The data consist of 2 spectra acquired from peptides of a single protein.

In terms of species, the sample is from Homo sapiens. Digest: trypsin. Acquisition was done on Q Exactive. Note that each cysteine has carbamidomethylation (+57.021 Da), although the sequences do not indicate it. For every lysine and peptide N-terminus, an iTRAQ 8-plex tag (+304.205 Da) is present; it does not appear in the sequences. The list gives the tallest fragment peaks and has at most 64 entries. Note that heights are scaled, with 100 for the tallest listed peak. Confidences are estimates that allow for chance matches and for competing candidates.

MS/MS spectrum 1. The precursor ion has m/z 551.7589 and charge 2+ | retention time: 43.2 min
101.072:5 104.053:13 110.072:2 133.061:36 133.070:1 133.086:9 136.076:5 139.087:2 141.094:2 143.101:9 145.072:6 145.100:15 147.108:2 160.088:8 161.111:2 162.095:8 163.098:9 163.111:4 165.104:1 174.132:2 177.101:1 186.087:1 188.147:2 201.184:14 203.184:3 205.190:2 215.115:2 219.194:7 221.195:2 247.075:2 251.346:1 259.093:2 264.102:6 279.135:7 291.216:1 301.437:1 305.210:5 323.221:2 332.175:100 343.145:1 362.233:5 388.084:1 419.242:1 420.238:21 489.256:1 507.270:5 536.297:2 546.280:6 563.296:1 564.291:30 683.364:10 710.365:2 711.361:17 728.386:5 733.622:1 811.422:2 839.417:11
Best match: DSGFQMN [98%]
Fragment matches:
101.072 5 imm Q
104.053 13 imm M
110.072 2 none
133.061 36 y1
133.070 1 none
133.086 9 none
136.076 5 none
139.087 2 none
141.094 2 none
143.101 9 none
145.072 6 none
145.100 15 none
147.108 2 none
160.088 8 none
161.111 2 none
162.095 8 none
163.098 9 none
163.111 4 none
165.104 1 none
174.132 2 none
177.101 1 none
186.087 1 none
188.147 2 none
201.184 14 none
203.184 3 none
205.190 2 none
215.115 2 none
219.194 7 none
221.195 2 none
247.075 2 y2-NH3
251.346 1 none
259.093 2 none
264.102 6 y2
279.135 7 none
291.216 1 none
301.437 1 none
305.210 5 cleaved tag
323.221 2 none
332.175 100 none
343.145 1 none
362.233 5 none
388.084 1 none
419.242 1 none
420.238 21 b1
489.256 1 b2-H2O
507.270 5 b2
536.297 2 a3
546.280 6 b3-H2O
563.296 1 none
564.291 30 b3
683.364 10 a4
710.365 2 none
711.361 17 b4
728.386 5 none
733.622 1 none
811.422 2 a5
839.417 11 b5

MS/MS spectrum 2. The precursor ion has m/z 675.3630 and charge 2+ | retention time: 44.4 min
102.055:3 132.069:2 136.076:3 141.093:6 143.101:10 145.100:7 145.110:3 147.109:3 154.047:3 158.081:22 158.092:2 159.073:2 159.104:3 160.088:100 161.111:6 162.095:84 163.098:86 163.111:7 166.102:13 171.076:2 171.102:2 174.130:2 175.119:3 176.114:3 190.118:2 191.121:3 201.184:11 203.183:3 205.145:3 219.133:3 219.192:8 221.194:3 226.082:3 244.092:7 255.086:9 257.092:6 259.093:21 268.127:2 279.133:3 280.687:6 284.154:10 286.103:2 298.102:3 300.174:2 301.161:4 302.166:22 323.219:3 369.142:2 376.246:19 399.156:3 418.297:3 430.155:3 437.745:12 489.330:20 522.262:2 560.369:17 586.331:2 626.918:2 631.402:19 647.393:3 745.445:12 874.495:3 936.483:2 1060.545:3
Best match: AIAANEADAVT [99%]
Fragment matches:
102.055 3 y1-H2O
132.069 2 none
136.076 3 none
141.093 6 none
143.101 10 none
145.100 7 none
145.110 3 none
147.109 3 none
154.047 3 none
158.081 22 none
158.092 2 none
159.073 2 none
159.104 3 none
160.088 100 none
161.111 6 none
162.095 84 none
163.098 86 none
163.111 7 none
166.102 13 none
171.076 2 none
171.102 2 none
174.130 2 none
175.119 3 none
176.114 3 none
190.118 2 none
191.121 3 none
201.184 11 none
203.183 3 none
205.145 3 none
219.133 3 y2
219.192 8 none
221.194 3 none
226.082 3 none
244.092 7 none
255.086 9 none
257.092 6 none
259.093 21 none
268.127 2 none
279.133 3 none
280.687 6 none
284.154 10 none
286.103 2 none
298.102 3 none
300.174 2 none
301.161 4 none
302.166 22 none
323.219 3 none
369.142 2 none
376.246 19 b1
399.156 3 none
418.297 3 none
430.155 3 none
437.745 12 none
489.330 20 b2
522.262 2 none
560.369 17 b3
586.331 2 none
626.918 2 none
631.402 19 b4
647.393 3 none
745.445 12 b5
874.495 3 b6
936.483 2 none
1060.545 3 b8

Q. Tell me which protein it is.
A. Serotransferrin (TF, P02787).

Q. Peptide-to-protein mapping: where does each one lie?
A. AIAANEADAVT (70-80), DSGFQMN (123-129).

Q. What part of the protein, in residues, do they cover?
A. Sequence coverage is 3% (18 of 698 residues).